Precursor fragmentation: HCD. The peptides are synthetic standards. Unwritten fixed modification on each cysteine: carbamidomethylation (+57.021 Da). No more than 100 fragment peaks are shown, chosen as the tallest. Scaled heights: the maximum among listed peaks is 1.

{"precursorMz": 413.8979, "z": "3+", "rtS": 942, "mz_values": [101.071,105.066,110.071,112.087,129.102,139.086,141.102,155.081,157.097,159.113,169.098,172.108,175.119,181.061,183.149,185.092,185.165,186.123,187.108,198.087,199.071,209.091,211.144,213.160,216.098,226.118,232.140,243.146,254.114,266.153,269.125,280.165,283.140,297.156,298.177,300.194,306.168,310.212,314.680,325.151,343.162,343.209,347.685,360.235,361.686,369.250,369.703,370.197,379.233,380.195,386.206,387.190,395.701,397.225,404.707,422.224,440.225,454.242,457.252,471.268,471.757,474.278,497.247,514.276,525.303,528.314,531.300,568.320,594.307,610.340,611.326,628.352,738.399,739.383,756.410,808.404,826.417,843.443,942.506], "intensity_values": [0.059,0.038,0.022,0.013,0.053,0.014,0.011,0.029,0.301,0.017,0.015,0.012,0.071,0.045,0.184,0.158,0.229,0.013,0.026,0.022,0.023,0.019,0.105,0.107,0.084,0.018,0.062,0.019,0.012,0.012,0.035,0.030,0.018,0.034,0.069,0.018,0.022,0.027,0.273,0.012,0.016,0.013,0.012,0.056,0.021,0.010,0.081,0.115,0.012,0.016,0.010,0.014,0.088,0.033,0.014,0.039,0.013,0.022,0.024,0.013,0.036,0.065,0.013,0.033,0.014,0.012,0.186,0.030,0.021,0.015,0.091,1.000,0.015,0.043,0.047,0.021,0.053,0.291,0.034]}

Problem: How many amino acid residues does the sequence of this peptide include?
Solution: The peptide is 12 residues long.

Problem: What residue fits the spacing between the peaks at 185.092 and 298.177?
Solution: The gap is 113.085, which matches leucine or isoleucine (L/I), residue mass 113.084.

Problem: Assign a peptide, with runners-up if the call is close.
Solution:
  SPLVSQPGNKGR 0.99

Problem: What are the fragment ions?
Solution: 101.071 imm Q, 112.087 imm R-NH3, 155.081 PG internal, 157.097 a2, 159.113 VS-CO internal, 169.098 VS-H2O internal, 172.108 y3-NH3²⁺, 175.119 y1, 183.149 PL-CO internal, 185.092 b2, 185.165 LV-CO internal, 186.123 KG internal, 187.108 VS internal, 198.087 SQ-H2O internal, 211.144 PL internal, 213.160 LV internal, 216.098 SQ internal, 226.118 QP internal, 232.140 y2, 243.146 NK internal, 266.153 y5²⁺, 269.125 PGN internal, 280.165 b3-H2O, 283.140 QPG internal, 298.177 b3, 300.194 LVS internal, 306.168 y6-NH3²⁺, 310.212 PLV internal, 314.680 y6²⁺, 343.209 y3-NH3, 360.235 y3, 370.197 y7-NH3²⁺, 379.233 b4-H2O, 422.224 y8²⁺, 454.242 PGNKG internal, 457.252 y4-NH3, 471.757 y9²⁺, 474.278 y4, 514.276 y5-NH3, 525.303 PLVSQ internal, 531.300 y5, 568.320 y11-NH3²⁺, 611.326 y6-NH3, 628.352 y6, 739.383 y7-NH3, 756.410 y7, 826.417 y8-NH3, 843.443 y8, 942.506 y9

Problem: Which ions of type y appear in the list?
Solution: y1, y2, y3, y4, y5, y6, y7, y8 and y9.

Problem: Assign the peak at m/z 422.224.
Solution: Identity of m/z 422.224: y8²⁺ - the last 8 residues (SQPGNKGR), charge 2+.

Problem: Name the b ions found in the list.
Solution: b2 and b3.

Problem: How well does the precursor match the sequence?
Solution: Calc. m/z 413.8983, error -1.0 ppm.